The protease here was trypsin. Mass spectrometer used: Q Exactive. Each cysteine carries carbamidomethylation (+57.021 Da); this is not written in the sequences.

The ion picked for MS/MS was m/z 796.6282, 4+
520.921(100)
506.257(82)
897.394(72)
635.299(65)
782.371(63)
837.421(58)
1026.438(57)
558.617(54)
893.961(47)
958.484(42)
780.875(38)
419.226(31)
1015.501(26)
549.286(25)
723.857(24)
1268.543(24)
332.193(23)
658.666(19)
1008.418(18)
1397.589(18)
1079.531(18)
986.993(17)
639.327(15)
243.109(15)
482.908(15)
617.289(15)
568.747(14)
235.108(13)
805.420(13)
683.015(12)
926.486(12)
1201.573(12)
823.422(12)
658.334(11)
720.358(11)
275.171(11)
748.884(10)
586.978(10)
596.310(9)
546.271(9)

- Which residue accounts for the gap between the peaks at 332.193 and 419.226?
  Spacing 87.033 -> serine (S), residue mass 87.032.

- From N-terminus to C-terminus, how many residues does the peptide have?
  The peptide is 28 residues long.

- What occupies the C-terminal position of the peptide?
  The residue is lysine (K).

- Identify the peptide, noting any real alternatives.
  M(ox)RLEKEIETYHNLLEGGQEDFESSGAGK - 99%

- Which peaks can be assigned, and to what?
  internal GGQ (243.11); y3 (275.17); y4 (332.19); y5 (419.23); b11(3+) (482.91); y6 (506.26); b12(3+) (520.92); b4 (546.27); b13(3+) (558.62); y11-18(2+) (568.75); b14(3+) (596.31); y7-18 (617.29); y7 (635.30); b15(3+) (639.33); b16(3+) (658.33); b16(3+) M+1 (658.67); b11(2+) (723.86); b12(2+) (780.88); y8 (782.37); b13(2+) (837.42); b14(2+) (893.96); y9 (897.39); b15(2+) (958.48); b16(2+) (986.99); b17(2+) (1015.50); y10 (1026.44); b18(2+) (1079.53); b20(2+) (1201.57); y13 (1268.54); y14 (1397.59)

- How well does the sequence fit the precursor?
  Taking 796.6279 as the calculated m/z, the error equals +0.3 ppm.